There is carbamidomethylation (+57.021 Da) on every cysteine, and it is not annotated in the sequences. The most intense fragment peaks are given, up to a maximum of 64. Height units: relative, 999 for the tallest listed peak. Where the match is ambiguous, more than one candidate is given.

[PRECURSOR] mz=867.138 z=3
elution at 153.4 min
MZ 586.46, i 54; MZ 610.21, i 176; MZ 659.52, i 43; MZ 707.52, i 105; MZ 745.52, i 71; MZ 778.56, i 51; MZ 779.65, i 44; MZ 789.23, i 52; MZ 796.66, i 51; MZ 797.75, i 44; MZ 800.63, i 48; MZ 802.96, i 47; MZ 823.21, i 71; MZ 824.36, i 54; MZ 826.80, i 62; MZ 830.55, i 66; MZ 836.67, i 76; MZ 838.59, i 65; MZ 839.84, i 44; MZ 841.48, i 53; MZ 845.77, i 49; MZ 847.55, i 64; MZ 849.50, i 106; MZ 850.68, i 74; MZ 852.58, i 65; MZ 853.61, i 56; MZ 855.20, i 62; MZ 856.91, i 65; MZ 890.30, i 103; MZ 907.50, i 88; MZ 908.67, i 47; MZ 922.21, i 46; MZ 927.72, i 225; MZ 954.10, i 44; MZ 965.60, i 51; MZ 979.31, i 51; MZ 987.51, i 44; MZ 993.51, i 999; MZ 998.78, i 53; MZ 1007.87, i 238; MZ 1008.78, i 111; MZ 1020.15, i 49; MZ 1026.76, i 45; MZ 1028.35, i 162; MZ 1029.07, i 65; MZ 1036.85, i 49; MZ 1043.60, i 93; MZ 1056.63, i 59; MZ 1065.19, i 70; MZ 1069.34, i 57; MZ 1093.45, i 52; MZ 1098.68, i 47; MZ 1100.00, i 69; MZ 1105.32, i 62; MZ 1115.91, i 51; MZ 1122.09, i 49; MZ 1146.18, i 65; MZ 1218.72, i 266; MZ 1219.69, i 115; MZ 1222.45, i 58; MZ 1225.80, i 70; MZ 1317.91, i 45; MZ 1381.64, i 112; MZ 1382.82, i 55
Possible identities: {"[Carbamyl]-ISGDVAGNADILLVPTIEAGNILYK": "80%", "other": "20%"}
Measured neutral mass: 2598.392 Da
Peaks accounted for:
ion	m/z
y11	1218.72
y19++	1007.87
y11++	610.21
y11 isotope	1219.69
b14	1381.64
y6	707.52
y8	907.50
b11	1056.63
b14 isotope	1382.82
y18++	979.31
y7	778.56
y8 isotope	908.67
y17++	922.21
y12	1317.91
y12++	659.52

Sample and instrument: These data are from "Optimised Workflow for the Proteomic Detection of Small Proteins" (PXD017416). The sample comes from Bacillus subtilis subsp. subtilis str. 168. The sample: strain: 168 trp+; material: cells; extract: Lys-C digest; method: LTQ Orbitrap Elite, CID. Fragmented using CID. Low-resolution MS/MS; allow 0.5 m/z on fragment masses.